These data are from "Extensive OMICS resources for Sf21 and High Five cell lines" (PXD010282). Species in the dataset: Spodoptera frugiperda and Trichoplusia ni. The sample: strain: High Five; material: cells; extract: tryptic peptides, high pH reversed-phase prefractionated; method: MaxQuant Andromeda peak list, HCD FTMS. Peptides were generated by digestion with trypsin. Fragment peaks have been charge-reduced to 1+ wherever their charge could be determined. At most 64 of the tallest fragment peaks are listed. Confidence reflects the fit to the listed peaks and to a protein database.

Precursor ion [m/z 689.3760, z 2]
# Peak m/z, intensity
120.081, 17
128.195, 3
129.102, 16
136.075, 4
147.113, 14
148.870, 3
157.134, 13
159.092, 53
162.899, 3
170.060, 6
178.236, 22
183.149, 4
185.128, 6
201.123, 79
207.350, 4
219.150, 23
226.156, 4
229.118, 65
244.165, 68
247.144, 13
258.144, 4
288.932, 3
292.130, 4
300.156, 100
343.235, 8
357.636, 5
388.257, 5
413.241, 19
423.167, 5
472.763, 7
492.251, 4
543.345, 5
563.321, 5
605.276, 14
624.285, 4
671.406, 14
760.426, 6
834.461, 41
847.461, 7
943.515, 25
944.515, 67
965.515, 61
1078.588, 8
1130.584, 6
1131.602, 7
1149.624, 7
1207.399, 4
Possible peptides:
- DIAIMYQSLVPK (0.99)
Mods: none | Molecular formula: C63H104N14O18S | Precursor error: +0.1 ppm | Explained intensity: 63% | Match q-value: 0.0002 | Protein: Uncharacterized protein LOC113491835 (LOC113491835, A0A7E5V940) | Taxon: Trichoplusia ni | Observed mass: 1376.737 Da | Residues whose order the peaks leave open: D1-I2, S8-L9
Ions assigned: y1-H2O at 129.102; immonium Y at 136.075; y1 at 147.113; int(IA-CO) at 157.134; int(IA) at 185.128; a2 at 201.123; y2-H2O at 226.156; b2 at 229.118; y2 at 244.165; int(YQ) at 292.130; b3 at 300.156; y3 at 343.235; b4 at 413.241; int(MYQ) at 423.167; y5 at 543.345; y6 at 671.406; y7 at 834.461; y8 at 965.515; y9 at 1078.588; y10-H2O at 1131.602; y10 at 1149.624